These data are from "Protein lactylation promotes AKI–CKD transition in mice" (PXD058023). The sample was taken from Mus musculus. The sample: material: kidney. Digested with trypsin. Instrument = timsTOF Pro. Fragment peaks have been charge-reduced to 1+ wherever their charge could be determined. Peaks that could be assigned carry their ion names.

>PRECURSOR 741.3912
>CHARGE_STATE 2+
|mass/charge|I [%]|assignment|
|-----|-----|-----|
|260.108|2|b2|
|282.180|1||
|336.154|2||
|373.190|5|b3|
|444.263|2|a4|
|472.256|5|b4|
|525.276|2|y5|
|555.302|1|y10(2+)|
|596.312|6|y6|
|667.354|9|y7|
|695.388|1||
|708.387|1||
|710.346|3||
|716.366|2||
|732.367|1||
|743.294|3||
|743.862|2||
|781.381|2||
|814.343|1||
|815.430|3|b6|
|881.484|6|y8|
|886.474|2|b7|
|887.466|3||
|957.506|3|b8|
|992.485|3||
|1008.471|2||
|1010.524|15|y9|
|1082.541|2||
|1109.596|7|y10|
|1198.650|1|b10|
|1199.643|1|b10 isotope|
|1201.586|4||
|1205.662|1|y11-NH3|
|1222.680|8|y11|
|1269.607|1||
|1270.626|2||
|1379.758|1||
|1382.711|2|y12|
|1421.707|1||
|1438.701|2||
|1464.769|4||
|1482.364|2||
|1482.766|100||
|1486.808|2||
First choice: VC(+57.02)LVEK(+86.04)AAQIGAH
Confidence: 90%
Mods: carbamidomethylation on C2 and hydroxyisobutyrylation on K6
Molecular formula: C64H108N18O20S
Theoretical neutral mass: 1480.7708 Da
Intensity explained: 35%
Bond coverage: 9 of 12
Precursor neutral mass: 1480.768 Da
Termini: one end was not made by the enzyme